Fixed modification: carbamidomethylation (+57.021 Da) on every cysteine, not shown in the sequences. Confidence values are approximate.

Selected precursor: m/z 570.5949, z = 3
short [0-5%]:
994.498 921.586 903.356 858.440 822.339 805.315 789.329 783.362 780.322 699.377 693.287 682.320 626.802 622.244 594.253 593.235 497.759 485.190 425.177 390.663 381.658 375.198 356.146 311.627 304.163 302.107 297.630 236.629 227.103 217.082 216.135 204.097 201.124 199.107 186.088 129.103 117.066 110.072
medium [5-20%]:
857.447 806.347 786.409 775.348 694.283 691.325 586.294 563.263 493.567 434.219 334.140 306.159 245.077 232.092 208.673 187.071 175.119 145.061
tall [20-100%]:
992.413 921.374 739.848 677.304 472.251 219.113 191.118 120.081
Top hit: SGSPEEEHASINPAER
How sure: 99%
Formula: C69H108N22O29
Intensity explained: 31%
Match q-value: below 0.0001
Stretches of unproven order: S1-G2
What each peak is:
| m/z | ion |
|---|---|
| 110.072 | Imm-H |
| 117.066 | a2 |
| 145.061 | b2 |
| 175.119 | y1 |
| 204.097 | a3 |
| 232.092 | b3 |
| 236.629 | y4 2+ |
| 304.163 | y2 |
| 356.146 | internal PEE |
| 375.198 | y3 |
| 425.177 | internal EHAS |
| 472.251 | y4 |
| 485.190 | internal PEEE |
| 493.567 | y13 3+ |
| 497.759 | y9 2+ |
| 586.294 | y5 |
| 622.244 | internal PEEEH |
| 626.802 | y11 2+ |
| 682.320 | y12-H2O 2+ |
| 691.325 | y12 2+ |
| 693.287 | internal PEEEHA |
| 699.377 | y6 |
| 739.848 | y13 2+ |
| 783.362 | y14 2+ |
| 786.409 | y7 |
| 857.447 | y8 |
| 994.498 | y9 |
Probable co-eluting peptide: FADENEQMR (2+, m/z 570.24): b2 219.113, y2 306.159, b3 334.140, y3 434.219, y4 563.263, y5 677.304, y6 806.347, y7 921.374, y8 992.413

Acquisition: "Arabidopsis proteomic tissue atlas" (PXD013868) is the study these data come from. Biological source: Arabidopsis thaliana. Sample details: strain: Columbia-0; genotype: wild type. Peptides were generated by digestion with trypsin. The peptide ions were fragmented by HCD; the mass spectrometer was Q Exactive HF.